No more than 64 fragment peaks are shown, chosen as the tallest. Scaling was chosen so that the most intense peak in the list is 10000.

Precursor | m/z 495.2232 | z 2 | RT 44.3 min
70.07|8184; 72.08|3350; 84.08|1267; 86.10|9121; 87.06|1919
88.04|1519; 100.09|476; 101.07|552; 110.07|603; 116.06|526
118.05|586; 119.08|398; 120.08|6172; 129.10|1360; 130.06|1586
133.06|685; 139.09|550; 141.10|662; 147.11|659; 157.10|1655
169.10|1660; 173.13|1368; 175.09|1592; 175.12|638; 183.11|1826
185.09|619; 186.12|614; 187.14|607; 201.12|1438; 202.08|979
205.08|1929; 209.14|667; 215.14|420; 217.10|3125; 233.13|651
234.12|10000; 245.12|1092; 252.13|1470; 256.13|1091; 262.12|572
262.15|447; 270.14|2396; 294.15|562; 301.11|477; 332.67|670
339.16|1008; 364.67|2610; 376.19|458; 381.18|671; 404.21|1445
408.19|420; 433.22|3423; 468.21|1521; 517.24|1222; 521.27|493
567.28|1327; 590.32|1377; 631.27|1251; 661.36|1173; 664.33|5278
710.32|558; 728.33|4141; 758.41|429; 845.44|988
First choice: NFPYSSM[Oxidation]K - 0.99
Mods: oxidation on M7
Calculated monoisotopic mass: 988.4324 Da
Intensity explained: 47%
Cleavages seen: 6 of 7
Protein: aspartate-semialdehyde dehydrogenase (CHLRE_09g389689v5, A8J173)
Location: 57-64
Measured neutral mass: 988.432 Da
Order not fixed by the main ion series: N1-F2
Assigned peaks: {"a2": 234.12, "immonium P": 70.07, "immonium F": 120.08, "y6-CH4SO": 664.33, "y6": 728.33, "y6++": 364.67, "a1": 87.06, "y4": 468.21, "y4-CH4SO": 404.21, "y1-H2O": 129.10, "y5-CH4SO": 567.28, "immonium K-NH3": 84.08, "y5": 631.27, "y3": 381.18, "y6-CH4SO++": 332.67, "y1": 147.11, "b2": 262.12, "y2": 294.15, "y6-H2O": 710.32, "internal-FPY": 408.19}

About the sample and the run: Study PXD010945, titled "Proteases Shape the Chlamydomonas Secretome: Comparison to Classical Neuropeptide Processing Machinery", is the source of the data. Organism: Chlamydomonas reinhardtii. Sample conditions: material: soluble secretome of mating gametes; extract: SDS-PAGE gel slice, tryptic digest. Protease: trypsin. Mass spectrometer used: Orbitrap Fusion.